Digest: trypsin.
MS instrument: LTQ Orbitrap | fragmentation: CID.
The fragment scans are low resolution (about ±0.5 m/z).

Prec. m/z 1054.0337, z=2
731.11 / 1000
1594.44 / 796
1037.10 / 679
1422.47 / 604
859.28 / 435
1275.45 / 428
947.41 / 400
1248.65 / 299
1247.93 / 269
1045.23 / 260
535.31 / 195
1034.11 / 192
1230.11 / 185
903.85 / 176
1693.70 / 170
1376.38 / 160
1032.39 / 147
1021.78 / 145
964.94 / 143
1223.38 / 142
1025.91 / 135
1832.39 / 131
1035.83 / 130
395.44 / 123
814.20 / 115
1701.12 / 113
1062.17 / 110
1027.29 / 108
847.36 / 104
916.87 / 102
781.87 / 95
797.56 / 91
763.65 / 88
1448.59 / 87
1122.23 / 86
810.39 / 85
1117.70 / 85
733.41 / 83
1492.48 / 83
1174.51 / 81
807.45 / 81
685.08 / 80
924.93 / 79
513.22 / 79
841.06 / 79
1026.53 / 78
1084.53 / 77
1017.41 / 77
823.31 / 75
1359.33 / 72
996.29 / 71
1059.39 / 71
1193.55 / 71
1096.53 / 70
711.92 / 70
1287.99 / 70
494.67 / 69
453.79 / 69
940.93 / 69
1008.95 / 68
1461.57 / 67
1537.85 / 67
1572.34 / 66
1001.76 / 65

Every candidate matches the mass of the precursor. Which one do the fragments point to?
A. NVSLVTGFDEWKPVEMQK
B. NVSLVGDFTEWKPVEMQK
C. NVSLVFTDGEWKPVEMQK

B - NVSLVGDFTEWKPVEMQK.

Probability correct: 0.99
Assigned peaks: 513.22 b5, 535.31 y4, 685.08 b7, 711.92 y11^2, 731.11 y6, 797.56 y13^2, 814.20 b8-18, 847.36 y14^2, 859.28 y7, 903.85 y15^2, 916.87 b16^2, 947.41 y16^2, 1027.29 y8-18, 1062.17 b10, 1174.51 y9, 1275.45 y10, 1359.33 b12-17, 1376.38 b12, 1422.47 y11, 1594.44 y13, 1693.70 y14